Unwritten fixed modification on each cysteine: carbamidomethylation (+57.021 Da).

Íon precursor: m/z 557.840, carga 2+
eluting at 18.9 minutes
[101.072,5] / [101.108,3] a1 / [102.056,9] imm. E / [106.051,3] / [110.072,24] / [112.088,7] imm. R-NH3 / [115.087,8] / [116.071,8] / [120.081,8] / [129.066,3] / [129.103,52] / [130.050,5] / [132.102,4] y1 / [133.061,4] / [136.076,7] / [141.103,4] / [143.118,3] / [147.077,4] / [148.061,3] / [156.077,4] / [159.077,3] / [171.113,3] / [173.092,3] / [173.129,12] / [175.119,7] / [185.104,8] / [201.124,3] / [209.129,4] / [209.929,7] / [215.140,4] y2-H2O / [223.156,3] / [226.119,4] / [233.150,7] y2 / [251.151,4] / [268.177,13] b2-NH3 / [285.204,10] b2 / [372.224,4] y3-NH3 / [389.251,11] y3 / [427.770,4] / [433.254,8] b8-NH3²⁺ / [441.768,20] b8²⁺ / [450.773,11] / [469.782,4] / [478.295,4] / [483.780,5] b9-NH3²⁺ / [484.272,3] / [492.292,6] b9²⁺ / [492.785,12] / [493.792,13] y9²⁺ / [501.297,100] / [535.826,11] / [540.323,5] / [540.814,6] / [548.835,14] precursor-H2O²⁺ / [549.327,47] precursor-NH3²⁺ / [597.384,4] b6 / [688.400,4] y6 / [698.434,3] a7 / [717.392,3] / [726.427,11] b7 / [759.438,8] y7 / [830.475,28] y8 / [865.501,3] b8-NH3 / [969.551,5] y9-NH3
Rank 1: KRAAGLERTL, probability 0.99
Modifications: none | Elemental formula: C47H87N17O14 | Calculated mass: 1113.6618 Da | Share of listed intensity explained: 40% | Bonds covered: 8 of 9

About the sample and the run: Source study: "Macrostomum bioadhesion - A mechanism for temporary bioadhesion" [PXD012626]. The biological source of the sample is Macrostomum lignano. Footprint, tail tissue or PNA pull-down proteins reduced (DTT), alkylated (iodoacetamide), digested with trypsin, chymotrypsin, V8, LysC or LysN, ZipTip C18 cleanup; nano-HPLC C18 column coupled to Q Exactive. Recorded for this sample: strain: DV1; material: tail tissue; extract: deglycosylated. Peptides were produced with Lys-N as the protease. Instrument = Q Exactive; fragmentation = HCD.